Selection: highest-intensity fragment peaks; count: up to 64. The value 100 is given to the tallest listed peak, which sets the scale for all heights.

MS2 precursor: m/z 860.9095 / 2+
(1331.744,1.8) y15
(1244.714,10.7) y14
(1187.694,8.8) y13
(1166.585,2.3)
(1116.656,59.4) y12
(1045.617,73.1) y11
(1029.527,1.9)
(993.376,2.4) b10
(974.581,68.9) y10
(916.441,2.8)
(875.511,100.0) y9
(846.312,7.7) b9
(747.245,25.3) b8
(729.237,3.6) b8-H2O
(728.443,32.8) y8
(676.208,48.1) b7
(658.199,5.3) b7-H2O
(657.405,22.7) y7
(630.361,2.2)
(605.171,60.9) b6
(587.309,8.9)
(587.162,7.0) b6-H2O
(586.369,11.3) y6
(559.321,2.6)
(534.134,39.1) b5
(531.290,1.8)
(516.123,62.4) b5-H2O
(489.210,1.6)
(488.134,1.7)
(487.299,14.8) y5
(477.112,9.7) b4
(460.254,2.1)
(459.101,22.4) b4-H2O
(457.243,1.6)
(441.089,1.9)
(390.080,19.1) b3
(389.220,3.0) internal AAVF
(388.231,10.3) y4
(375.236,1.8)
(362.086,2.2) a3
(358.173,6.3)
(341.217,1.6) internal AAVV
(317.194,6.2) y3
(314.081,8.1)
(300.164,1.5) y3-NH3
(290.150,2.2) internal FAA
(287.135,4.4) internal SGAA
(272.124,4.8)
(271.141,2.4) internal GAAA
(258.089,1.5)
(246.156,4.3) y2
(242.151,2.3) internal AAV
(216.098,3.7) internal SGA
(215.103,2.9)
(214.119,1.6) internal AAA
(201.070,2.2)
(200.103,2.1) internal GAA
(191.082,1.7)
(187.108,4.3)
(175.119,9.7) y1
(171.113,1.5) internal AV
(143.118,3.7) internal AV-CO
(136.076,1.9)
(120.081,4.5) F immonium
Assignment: C(+39.99)DMSGAAAVFAAVVAAAR (prob. 0.65)
Observed mass: 1719.804 Da

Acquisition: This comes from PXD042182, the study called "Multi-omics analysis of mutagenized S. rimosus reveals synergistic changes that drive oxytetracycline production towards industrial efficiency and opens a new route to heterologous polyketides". The biological material was derived from Streptomyces rimosus subsp. rimosus. Experimental condition: material: cells. Protein digestion was performed with trypsin. MS used: Q Exactive HF. Multiply charged fragments may be listed at their singly charged m/z, since the data were charge-deconvoluted.